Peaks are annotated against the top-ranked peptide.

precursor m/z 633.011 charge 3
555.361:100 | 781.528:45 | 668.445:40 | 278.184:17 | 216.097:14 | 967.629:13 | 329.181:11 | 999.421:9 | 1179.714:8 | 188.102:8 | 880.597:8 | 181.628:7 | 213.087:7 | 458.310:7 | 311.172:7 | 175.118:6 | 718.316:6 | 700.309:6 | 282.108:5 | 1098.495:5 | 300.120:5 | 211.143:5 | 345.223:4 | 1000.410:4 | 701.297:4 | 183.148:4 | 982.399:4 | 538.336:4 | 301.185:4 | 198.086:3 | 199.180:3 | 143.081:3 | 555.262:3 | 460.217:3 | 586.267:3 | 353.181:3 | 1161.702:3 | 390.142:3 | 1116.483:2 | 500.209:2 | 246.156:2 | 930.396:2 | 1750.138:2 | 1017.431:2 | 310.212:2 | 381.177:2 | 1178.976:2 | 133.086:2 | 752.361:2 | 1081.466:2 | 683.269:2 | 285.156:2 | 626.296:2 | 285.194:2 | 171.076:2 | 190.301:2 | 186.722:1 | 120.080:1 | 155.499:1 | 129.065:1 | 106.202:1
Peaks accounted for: 175.118 -> y1; 183.148 -> int(LP-CO); 188.102 -> a2; 198.086 -> b2-H2O; 211.143 -> int(LP); 213.087 -> int(PD); 216.097 -> b2; 246.156 -> y2; 278.184 -> y5++; 282.108 -> int(PDS-H2O); 300.120 -> int(PDS); 301.185 -> a3; 310.212 -> int(PLV); 311.172 -> b3-H2O; 329.181 -> b3; 345.223 -> y3; 390.142 -> int(MGSN); 458.310 -> y4; 460.217 -> b4; 538.336 -> y5-NH3; 555.361 -> y5; 586.267 -> b6-H2O; 668.445 -> y6; 700.309 -> b7-H2O; 701.297 -> b7-NH3; 718.316 -> b7; 781.528 -> y7; 880.597 -> y8; 930.396 -> b9; 967.629 -> y9; 999.421 -> b10-H2O; 1000.410 -> b10-NH3; 1017.431 -> b10; 1098.495 -> b11-H2O; 1161.702 -> y11-H2O; 1179.714 -> y11
Sequence: NTLMGSNPDSVLLPLVAR (firm, 99%)
Mods: none
Molecular formula: C82H141N23O26S
Explained intensity: 87%
Bond coverage: 13 of 17
Neutral mass: 1896.011 Da
Order not fixed by the main ion series: N1-T2, G5-N7, P8-D9

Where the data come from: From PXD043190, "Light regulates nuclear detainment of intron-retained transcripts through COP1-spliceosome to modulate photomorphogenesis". Origin (species): Arabidopsis thaliana. Experimental condition: genotype: DCS3 overexpression (HA tag); treatment: immunoprecipitation bait DCS3 (HA tag). Digestion: trypsin. MS2 spectra: HCD, acquired on Orbitrap Fusion.